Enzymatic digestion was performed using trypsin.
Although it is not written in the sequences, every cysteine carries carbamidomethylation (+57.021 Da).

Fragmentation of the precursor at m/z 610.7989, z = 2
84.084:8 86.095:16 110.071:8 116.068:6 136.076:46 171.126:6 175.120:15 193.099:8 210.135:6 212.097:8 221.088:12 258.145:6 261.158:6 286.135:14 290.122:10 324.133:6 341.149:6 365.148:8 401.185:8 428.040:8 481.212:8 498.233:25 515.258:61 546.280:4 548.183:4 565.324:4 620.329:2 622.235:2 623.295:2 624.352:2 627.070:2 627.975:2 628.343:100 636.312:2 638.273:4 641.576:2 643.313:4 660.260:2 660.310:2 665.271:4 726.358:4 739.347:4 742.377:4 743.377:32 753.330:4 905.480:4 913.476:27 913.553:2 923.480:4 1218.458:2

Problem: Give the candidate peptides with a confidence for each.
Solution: SGYGLDLPNER
Match confidence: 99%
Competing matches: n/a

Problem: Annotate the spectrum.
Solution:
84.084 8 ?
86.095 16 Imm-L/I
110.071 8 ?
116.068 6 ?
136.076 46 Imm-Y
171.126 6 ?
175.120 15 y1
193.099 8 ?
210.135 6 ?
212.097 8 ?
221.088 12 ?
258.145 6 ?
261.158 6 ?
286.135 14 ?
290.122 10 ?
324.133 6 ?
341.149 6 internal PNE
365.148 8 b4
401.185 8 y3-NH3
428.040 8 ?
481.212 8 ?
498.233 25 y4-NH3
515.258 61 y4
546.280 4 ?
548.183 4 ?
565.324 4 ?
620.329 2 ?
622.235 2 ?
623.295 2 ?
624.352 2 ?
627.070 2 ?
627.975 2 ?
628.343 100 y5
636.312 2 ?
638.273 4 ?
641.576 2 ?
643.313 4 ?
660.260 2 ?
660.310 2 ?
665.271 4 ?
726.358 4 ?
739.347 4 ?
742.377 4 ?
743.377 32 y6
753.330 4 ?
905.480 4 ?
913.476 27 y8
913.553 2 ?
923.480 4 ?
1218.458 2 ?

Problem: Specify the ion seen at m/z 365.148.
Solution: The ion b4 gives the peak at m/z 365.148; it corresponds to the first 4 residues (SGYG), charge 1+.

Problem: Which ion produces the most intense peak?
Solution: m/z 628.343 is assigned as y5, that is, the last 5 residues (LPNER), charge 1+.

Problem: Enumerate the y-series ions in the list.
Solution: y1, y4, y5, y6 and y8.